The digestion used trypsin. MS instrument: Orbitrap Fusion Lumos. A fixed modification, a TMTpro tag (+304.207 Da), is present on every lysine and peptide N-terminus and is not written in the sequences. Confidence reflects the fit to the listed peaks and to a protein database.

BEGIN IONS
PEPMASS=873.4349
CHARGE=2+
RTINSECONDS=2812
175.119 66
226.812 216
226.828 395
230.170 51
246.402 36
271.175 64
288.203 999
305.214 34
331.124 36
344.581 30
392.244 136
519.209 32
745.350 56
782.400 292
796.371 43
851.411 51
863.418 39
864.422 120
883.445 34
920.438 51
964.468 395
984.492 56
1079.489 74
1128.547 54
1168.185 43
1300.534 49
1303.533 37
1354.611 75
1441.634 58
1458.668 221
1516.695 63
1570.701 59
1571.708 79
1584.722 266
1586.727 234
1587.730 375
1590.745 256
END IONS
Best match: SFQDTTGSGTGDLR [99%]
Theoretical neutral mass: 1744.8552 Da
Backbone bonds with an ion: 8 of 13
Fragment ions: y2 at 288.203 | y10 at 964.468 | b4 at 782.400 | b12 at 1458.668 | b1 at 392.244 | precursor-18^2+ at 864.422 | y13 at 1354.611 | y11 at 1079.489 | y1 at 175.119 | y2-17 at 271.175 | b12-17 at 1441.634 | y8-17 at 745.350 | b6 at 984.492 | b8 at 1128.547 | y9 at 863.418 | int(GTGD) at 331.124 | whole tag at 305.214 | b5 at 883.445